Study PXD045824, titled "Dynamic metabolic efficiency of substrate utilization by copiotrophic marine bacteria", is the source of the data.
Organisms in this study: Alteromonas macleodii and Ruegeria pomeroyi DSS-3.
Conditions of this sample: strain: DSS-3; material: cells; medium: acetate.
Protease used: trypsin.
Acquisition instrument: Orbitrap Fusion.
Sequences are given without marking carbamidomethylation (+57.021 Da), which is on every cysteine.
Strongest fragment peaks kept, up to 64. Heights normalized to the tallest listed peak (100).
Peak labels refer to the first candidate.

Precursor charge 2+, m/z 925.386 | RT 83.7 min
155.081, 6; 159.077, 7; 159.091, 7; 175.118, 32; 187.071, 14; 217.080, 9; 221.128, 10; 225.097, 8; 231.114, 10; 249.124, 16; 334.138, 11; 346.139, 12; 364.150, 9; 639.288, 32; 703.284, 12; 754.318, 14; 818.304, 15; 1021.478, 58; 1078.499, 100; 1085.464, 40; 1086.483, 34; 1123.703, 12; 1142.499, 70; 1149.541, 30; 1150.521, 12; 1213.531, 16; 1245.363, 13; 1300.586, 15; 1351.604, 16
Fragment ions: 159.08 a2; 175.12 y1; 187.07 b2; 334.14 b3; 346.14 internal-FTD-H2O; 364.15 internal-FTD; 639.29 y5-CH4SO; 703.28 y5; 754.32 y6-CH4SO; 818.30 y6; 1021.48 y9-CH4SO; 1078.50 y10-CH4SO; 1085.46 y9; 1142.50 y10; 1213.53 y11; 1300.59 y12
Top candidate: GEFTDSAGPGIDM(ox)YSMR
Conf.: 0.60
Close rivals: GEFTDSAGPGIDMYSM(ox)R 0.35
The site of the modification is ambiguous.
Protein: methylmalonate-semialdehyde dehydrogenase (CoA acylating) (mmsA, Q5LRC6)
Position in protein: 121-137
Protein's organism: Ruegeria pomeroyi
Neutral mass: 1848.757 Da